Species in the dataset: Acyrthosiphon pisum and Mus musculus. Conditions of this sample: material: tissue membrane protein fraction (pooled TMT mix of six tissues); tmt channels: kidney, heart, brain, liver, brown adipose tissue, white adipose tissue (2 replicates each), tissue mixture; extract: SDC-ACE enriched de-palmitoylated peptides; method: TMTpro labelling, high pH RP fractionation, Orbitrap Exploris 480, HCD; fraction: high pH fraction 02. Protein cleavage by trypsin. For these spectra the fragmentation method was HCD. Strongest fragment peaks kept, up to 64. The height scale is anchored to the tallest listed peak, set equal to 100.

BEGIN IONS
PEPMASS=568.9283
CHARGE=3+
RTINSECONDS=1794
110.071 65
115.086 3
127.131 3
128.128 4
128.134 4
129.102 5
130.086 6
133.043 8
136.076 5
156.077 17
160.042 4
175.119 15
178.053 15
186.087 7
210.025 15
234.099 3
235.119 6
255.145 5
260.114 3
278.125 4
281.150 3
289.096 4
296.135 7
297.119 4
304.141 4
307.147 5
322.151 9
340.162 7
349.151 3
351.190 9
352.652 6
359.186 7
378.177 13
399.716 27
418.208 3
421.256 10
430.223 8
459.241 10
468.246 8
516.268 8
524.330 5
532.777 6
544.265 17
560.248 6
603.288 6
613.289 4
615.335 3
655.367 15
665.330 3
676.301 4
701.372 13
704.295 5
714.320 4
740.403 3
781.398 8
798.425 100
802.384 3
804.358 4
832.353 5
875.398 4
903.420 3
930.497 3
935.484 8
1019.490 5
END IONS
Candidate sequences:
* RAMANC(+57.02)QAAQGQYVH (almost certain)
Modified residues: carbamidomethylation on C6; Calculated mass: 1703.7620 Da; Matched intensity: 31%; Bond coverage: 10 of 14; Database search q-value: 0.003; Observed mass: 1703.763 Da; Specificity: one end was not made by the enzyme
What each peak is:
110.071  immonium H
544.265  b5
156.077  y1
133.043  immonium C(cam)
516.268  a5
430.223  b4
359.186  b3
352.652  b6++
603.288  y5
255.145  y2
704.295  b6
832.353  b7
136.076  immonium Y
676.301  a6
714.320  y6-NH3
804.358  a7
349.151  internal GQY
802.384  y7
418.208  y3